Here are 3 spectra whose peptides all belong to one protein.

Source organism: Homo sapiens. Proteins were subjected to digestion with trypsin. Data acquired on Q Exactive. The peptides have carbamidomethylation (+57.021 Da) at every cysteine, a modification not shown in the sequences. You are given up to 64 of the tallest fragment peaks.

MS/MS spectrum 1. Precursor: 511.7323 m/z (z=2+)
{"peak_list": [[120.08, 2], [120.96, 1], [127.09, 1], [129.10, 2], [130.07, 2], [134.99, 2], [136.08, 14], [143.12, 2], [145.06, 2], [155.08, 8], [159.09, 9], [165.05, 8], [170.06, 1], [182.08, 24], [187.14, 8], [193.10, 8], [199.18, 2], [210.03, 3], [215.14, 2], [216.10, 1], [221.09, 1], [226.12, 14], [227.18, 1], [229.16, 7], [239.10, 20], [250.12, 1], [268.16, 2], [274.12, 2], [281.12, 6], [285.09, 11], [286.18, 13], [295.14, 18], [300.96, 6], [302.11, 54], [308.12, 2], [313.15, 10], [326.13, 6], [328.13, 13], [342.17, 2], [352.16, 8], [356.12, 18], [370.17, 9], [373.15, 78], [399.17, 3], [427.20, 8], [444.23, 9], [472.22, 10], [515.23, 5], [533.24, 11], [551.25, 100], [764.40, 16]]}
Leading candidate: WDAVPGASGY
How sure: 0.99
Peak labels: 127.09 (int. PG-CO), 136.08 (imm. Y), 145.06 (int. SG), 155.08 (int. PG), 159.09 (imm. W), 182.08 (y1), 216.10 (int. GAS), 221.09 (y2-H2O), 226.12 (int. PGA), 239.10 (y2), 268.16 (int. AVP), 274.12 (a2), 302.11 (b2), 308.12 (y3-H2O), 313.15 (int. PGAS), 326.13 (y3), 370.17 (int. PGASG), 373.15 (b3), 444.23 (a4), 472.22 (b4), 533.24 (y6-H2O), 551.25 (y6)

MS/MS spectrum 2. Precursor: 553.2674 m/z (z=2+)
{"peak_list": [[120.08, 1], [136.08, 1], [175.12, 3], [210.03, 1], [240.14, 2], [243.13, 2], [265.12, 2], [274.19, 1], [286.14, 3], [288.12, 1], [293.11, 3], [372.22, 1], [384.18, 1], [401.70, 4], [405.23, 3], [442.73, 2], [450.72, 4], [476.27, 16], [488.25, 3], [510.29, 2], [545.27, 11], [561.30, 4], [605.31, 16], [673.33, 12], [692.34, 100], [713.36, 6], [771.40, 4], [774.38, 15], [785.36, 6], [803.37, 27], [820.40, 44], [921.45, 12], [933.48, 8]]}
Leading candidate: GDLQSQ[+0.9840]AMVR
How sure: 0.99
Peak labels: 175.12 (y1), 274.19 (y2), 286.14 (b3), 288.12 (int. SQ[+0.9840]A), 401.70 (y7-H2O++), 405.23 (y3), 476.27 (y4), 605.31 (y5), 692.34 (y6), 803.37 (y7-NH3), 820.40 (y7), 933.48 (y8)

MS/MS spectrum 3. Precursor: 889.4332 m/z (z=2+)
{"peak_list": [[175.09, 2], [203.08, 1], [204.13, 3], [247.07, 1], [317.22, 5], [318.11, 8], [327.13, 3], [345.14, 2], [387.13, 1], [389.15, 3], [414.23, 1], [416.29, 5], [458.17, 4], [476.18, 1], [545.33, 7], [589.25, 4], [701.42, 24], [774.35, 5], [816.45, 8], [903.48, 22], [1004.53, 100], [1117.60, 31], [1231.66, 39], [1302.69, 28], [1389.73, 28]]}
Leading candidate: AMN[+0.9840]ASANITSDGVEVLGK
How sure: 0.99
Peak labels: 175.09 (a2), 203.08 (b2), 204.13 (y2), 247.07 (int. MN[+0.9840]), 317.22 (y3), 318.11 (b3), 345.14 (int. N[+0.9840]ASA), 389.15 (b4), 416.29 (y4), 458.17 (b5-H2O), 476.18 (b5), 545.33 (y5), 701.42 (y7), 774.35 (b8), 816.45 (y8), 903.48 (y9), 1004.53 (y10), 1117.60 (y11), 1231.66 (y12), 1302.69 (y13), 1389.73 (y14)

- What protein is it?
  Collagen alpha-1(XIV) chain (COL14A1, Q05707).